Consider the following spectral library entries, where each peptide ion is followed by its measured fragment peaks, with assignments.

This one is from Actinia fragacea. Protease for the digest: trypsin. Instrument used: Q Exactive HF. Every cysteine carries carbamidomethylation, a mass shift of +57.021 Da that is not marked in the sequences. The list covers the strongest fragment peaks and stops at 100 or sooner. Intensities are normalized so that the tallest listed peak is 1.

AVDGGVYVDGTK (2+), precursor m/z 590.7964
101.071  0.05
110.071  0.24
120.081  0.05
127.086  0.02
129.102  0.15 <y1-H2O>
130.086  0.07 <y1-NH3>
133.043  0.03
136.075  0.46 <imm(Y)>
143.118  1.00 <a2>
144.115  0.03
145.097  0.10
147.113  0.14 <y1>
155.081  0.03
158.092  0.03
169.097  0.03
171.076  0.05
171.112  0.33 <b2>
173.092  0.11
175.119  0.14
178.086  0.05
185.164  0.03
187.107  0.05 <VD-CO internal>
189.087  0.03
200.139  0.02
201.086  0.04
201.123  0.03
205.097  0.05
211.130  0.05
212.103  0.07
214.118  0.03 <GGV internal>
215.102  0.06 <VD internal>
215.139  0.02
223.107  0.17
230.076  0.06 <DGG internal>
233.092  0.12
242.114  0.04
251.102  0.09
257.160  0.05
258.144  0.06 <a3>
263.139  0.02 <VY internal>
274.187  0.04
275.171  0.03
286.139  0.06 <b3>
301.114  0.03
301.150  0.05
305.181  0.20 <y3>
311.134  0.03
315.201  0.10
316.128  0.05
319.110  0.04
322.689  0.07
329.145  0.07 <VDGG internal>
334.139  0.18
347.202  0.04
351.199  0.03
352.148  0.03
355.160  0.04
362.201  0.02
365.218  0.03
374.170  0.05
377.180  0.03 <GGVY internal>
378.164  0.04 <YVD internal>
391.200  0.05
400.182  0.04 <b5>
402.198  0.03 <y4-H2O>
405.174  0.04
420.207  0.21 <y4>
434.234  0.09
456.748  0.08
491.257  0.04
492.207  0.06
519.276  0.14 <y5>
527.291  0.17
538.299  0.04
547.319  0.03
563.238  0.02
573.296  0.03
637.364  0.02
644.372  0.19
681.292  0.02
682.276  0.04
682.339  0.30 <y6>
701.392  0.21
758.413  0.68
765.420  0.03
767.362  0.04
781.405  0.06 <y7>
792.330  0.02
829.451  0.33
838.430  0.09 <y8>
877.425  0.02
895.450  0.22 <y9>
912.487  0.02
930.497  0.23
982.472  0.07
992.464  0.07 <y10-H2O>
1010.360  0.04
1010.477  0.60 <y10>
1017.526  0.12
1061.514  0.02
Posterior probability: 99%

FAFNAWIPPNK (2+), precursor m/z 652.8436
101.071  0.04
102.055  0.03
104.053  0.04
110.071  0.04
120.081  0.57 <imm(F)>
129.102  0.09 <y1-H2O>
130.065  0.02
130.086  0.03 <y1-NH3>
133.043  0.02
136.075  0.21
143.118  0.05
147.112  0.09 <y1>
158.092  0.02
159.091  0.07 <imm(W)>
171.112  0.05
173.128  0.04
175.118  0.05
181.097  0.05
183.149  0.02 <IP-CO internal>
185.164  0.06
187.107  0.02
187.144  0.04
191.117  0.19 <a2>
199.180  0.02
201.123  0.05
209.092  0.02
211.143  0.02 <IP internal>
212.102  0.02 <PN internal>
213.087  0.02
213.159  0.02
215.139  0.03
217.096  0.02
219.112  0.18 <b2>
227.102  0.04
227.175  0.02
234.124  0.02 <FN-CO internal>
237.123  0.12
242.149  0.02
244.166  0.03
246.156  0.02
258.123  0.02 <AW internal>
261.156  0.03 <y2>
262.118  0.05 <FN internal>
265.117  0.03
270.144  0.02
272.174  0.04
279.115  0.02
288.134  0.02
292.128  0.06
309.155  0.02 <PPN internal>
326.168  0.03
327.165  0.15
333.155  0.09 <AFN internal>
341.181  0.02 <y3-NH3>
344.180  0.05
358.208  0.12 <y3>
366.180  0.04 <b3>
372.166  0.03 <NAW internal>
392.214  0.02
404.192  0.04 <AFNA internal>
415.217  0.06
435.200  0.03
437.250  0.05 <y4-H2O>
438.231  0.03 <y4-NH3>
455.260  1.00 <y4>
474.211  0.03
486.254  0.04
506.235  0.03
519.233  0.02 <FNAW internal>
534.233  0.02 <b5-NH3>
551.260  0.03 <b5>
568.344  0.10 <y5>
590.269  0.02
633.356  0.03
634.357  0.04
654.829  0.03
684.342  0.02
686.383  0.03
692.317  0.02
704.392  0.03
705.393  0.04
720.313  0.02 <b6-NH3>
739.298  0.02
740.301  0.04
754.423  0.05 <y6>
761.384  0.02
817.477  0.02
825.460  0.05 <y7>
853.384  0.02
889.515  0.05
939.503  0.04 <y8>
960.554  0.05
968.414  0.02
997.474  0.02
998.476  0.04
1060.560  0.02
1086.575  0.04 <y9>
1091.563  0.02
1092.569  0.02
1157.608  0.02 <y10>
Posterior probability: 99%

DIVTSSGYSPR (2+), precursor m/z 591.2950
101.071  0.11
102.055  0.12
110.071  0.21
120.081  0.32
129.102  0.67
130.086  0.16
131.081  0.10
136.075  0.28 <imm(Y)>
145.097  0.11
147.113  0.40
155.081  0.05
157.133  0.05
159.076  0.16
171.075  0.07
171.112  0.05
173.091  0.06
173.128  0.11
175.118  0.18 <y1>
182.081  0.10
183.113  0.16
185.164  0.13
186.123  0.09
187.108  0.05
198.087  0.05
200.139  0.11
201.123  1.00 <a2>
204.134  0.39
209.139  0.05
211.122  0.10
211.135  0.05
213.086  0.05
213.159  0.07
215.138  0.05
216.098  0.05
218.059  0.10
218.149  0.18
225.097  0.05
228.134  0.05
229.118  0.60 <b2>
233.128  0.12
237.135  0.06
240.133  0.07
255.144  0.08 <y2-NH3>
260.197  0.21
261.089  0.05
261.122  0.17
270.108  0.07
272.171  0.05 <y2>
274.119  0.05
275.171  0.07
282.181  0.12
288.118  0.10
299.171  0.05
305.181  0.11
314.149  0.07
328.185  0.11 <b3>
331.234  0.15
332.160  0.45
341.109  0.06
342.175  0.05 <y3-NH3>
359.202  0.06 <y3>
362.201  0.09
370.134  0.08
386.203  0.10
388.145  0.05
401.214  0.08
411.161  0.07
417.249  0.20
419.224  0.52
427.155  0.07
428.285  0.26
443.223  0.05
443.726  0.28
445.244  0.22
512.244  0.09
517.297  0.07
524.245  0.07
555.249  0.07
573.261  0.21
573.340  0.25
579.289  0.16 <y5>
638.285  0.05
639.291  0.06
666.320  0.24 <y6>
726.414  0.06
738.358  0.05
744.423  0.05
752.323  0.18
753.347  0.43 <y7>
789.387  0.07
797.447  0.12
810.372  0.05
815.459  0.06
823.395  0.07
851.397  0.12
854.399  0.67 <y8>
886.436  0.08
913.412  0.06
953.466  0.38 <y9>
1010.465  0.05
Posterior probability: 99%

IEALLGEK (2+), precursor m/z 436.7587
102.055  0.11 <imm(E)>
104.053  0.05
110.071  0.08
112.087  0.03
113.071  0.02
115.087  0.02
116.070  0.02
120.081  0.67
123.117  0.02
129.102  0.21 <y1-H2O>
130.065  0.03
130.086  0.07 <y1-NH3>
136.076  0.17
140.143  0.05
143.118  0.05
147.112  0.14 <y1>
157.133  0.09
158.092  0.08
159.076  0.03
159.091  0.03
166.061  0.03
167.081  0.28
169.133  0.04
171.113  0.02
173.128  0.05
175.119  0.38
177.102  0.02
183.112  0.02
185.092  0.18
185.128  0.08
185.164  0.05
187.107  0.02
193.097  0.02
195.076  0.02
197.128  0.04
199.180  0.03
201.087  0.04
201.123  0.05
204.134  0.03
205.097  0.05
213.159  0.02
215.084  0.04
215.139  0.35 <a2>
217.136  0.04
229.118  0.02
229.129  0.05
233.095  0.16
235.107  0.10
235.119  0.05
240.134  0.02
241.133  0.02
243.080  0.03
243.134  0.18 <b2>
245.132  0.02
246.156  0.10
258.144  0.05 <y2-H2O>
258.159  0.02
260.196  0.02
261.090  0.03
263.102  0.03
276.155  0.03 <y2>
291.190  0.02
300.155  0.03 <LGE internal>
305.160  0.05
307.157  0.03
314.170  0.10 <b3>
322.187  1.00
333.176  0.21 <y3>
344.696  0.03
368.159  0.03
371.192  0.03
380.233  0.02
388.715  0.02
390.147  0.03
392.193  0.02
409.218  0.11
420.186  0.05
446.260  0.20 <y4>
448.223  0.04
449.213  0.02
456.280  0.02
466.240  0.58
516.240  0.03
518.294  0.02
559.343  0.09 <y5>
581.376  0.02
586.329  0.02
587.331  0.03
596.281  0.03
613.308  0.47
629.322  0.04
630.380  0.41 <y6>
660.347  0.02
662.406  0.02
688.382  0.05
704.380  0.02
741.413  0.04 <y7-H2O>
744.342  0.02
759.422  0.32 <y7>
760.351  0.02
Posterior probability: 99%

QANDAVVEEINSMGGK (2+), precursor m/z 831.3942
101.071  0.12 <a1>
105.547  0.05
110.071  0.21
114.870  0.06
120.081  0.13
129.102  0.34 <y1-H2O>
129.107  0.05
130.086  0.09 <y1-NH3>
130.949  0.06
136.075  0.18
142.651  0.06
145.414  0.06
147.113  0.17 <y1>
154.097  0.06
155.081  0.15
163.653  0.05
172.108  0.11 <a2>
174.427  0.05
175.119  0.12
182.092  0.07 <b2-H2O>
188.627  0.06
200.103  0.21 <b2>
201.123  0.07
204.134  0.16 <y2>
227.432  0.06
228.133  0.06 <IN internal>
249.159  0.13
253.093  0.13
261.155  0.20 <y3>
277.153  0.12
286.138  0.06 <DAV internal>
297.118  0.14 <b3-NH3>
301.114  0.14 <AND internal>
303.770  0.07
304.130  0.07
314.145  0.06 <b3>
347.230  0.06
362.638  0.05
392.195  0.11 <y4>
395.120  0.07
411.159  0.19 <b4-H2O>
412.145  0.43 <b4-NH3>
438.161  0.08
448.143  0.06
451.160  0.07
454.187  0.06
466.156  0.10
479.227  0.13 <y5>
483.181  0.46 <b5-NH3>
500.210  0.11 <b5>
504.714  0.07
582.251  0.16 <b6-NH3>
593.269  0.19 <y6>
706.350  0.22 <y7>
745.382  0.09
811.706  0.07
822.387  0.25 <precursor-H2O^2+>
822.889  0.35 <precursor-H2O^2+ M+1>
835.393  0.25 <y8>
848.411  0.07
946.430  0.08 <y9-H2O>
964.435  0.42 <y9>
1063.506  1.00 <y10>
1150.549  0.13
1162.573  0.35 <y11>
1192.600  0.08
1233.615  0.14 <y12>
1283.605  0.07
1285.612  0.09
1291.608  0.08
1348.619  0.10
1420.649  0.12
1462.678  0.13 <y14>
Posterior probability: 99%